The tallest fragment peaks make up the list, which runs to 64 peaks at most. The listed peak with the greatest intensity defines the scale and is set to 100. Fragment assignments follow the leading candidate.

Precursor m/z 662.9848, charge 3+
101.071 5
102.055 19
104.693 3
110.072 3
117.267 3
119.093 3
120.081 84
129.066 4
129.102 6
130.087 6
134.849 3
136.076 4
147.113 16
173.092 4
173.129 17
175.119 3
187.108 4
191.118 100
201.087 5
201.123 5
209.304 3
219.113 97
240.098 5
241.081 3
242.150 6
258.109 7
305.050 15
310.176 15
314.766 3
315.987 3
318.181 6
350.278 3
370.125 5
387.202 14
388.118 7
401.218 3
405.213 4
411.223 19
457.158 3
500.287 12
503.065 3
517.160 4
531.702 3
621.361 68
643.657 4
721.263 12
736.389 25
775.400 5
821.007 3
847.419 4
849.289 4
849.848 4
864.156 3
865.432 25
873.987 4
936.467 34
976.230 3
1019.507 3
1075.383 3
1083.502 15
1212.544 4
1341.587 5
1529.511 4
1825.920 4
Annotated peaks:
101.07: imm Q
102.06: imm E
120.08: imm F
129.10: y1-H2O
130.09: y1-NH3
136.08: imm Y
147.11: y1
173.09: internal AE-CO
173.13: internal SI-CO
187.11: internal VS
191.12: a2
201.09: internal AE
201.12: internal SI
219.11: b2
240.10: internal QE-H2O
242.15: internal IQ
258.11: internal QE
310.18: y2
318.18: b3
387.20: b4-H2O
405.21: b4
411.22: y3
500.29: b5-H2O
621.36: y5
736.39: y6
775.40: b7
847.42: y7-H2O
865.43: y7
936.47: y8
1019.51: y9-CH4SO
1083.50: y9
1212.54: y10
1341.59: y11
ID: AFVSIQEEM(ox)AEDPLTYK (confidence 99%)
Modifications: oxidation on M9; Chemical formula: C88H135N19O31S; Theoretical neutral mass: 1985.9292 Da; Explained intensity: 83%; Bond coverage: 13 of 16; Taxon: Homo sapiens

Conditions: This sample is of Homo sapiens origin. Experimental condition: strain: U2OS; material: cells; method: Q Exactive HF; fraction: F1. The protease used was trypsin. Fragmentation type: HCD.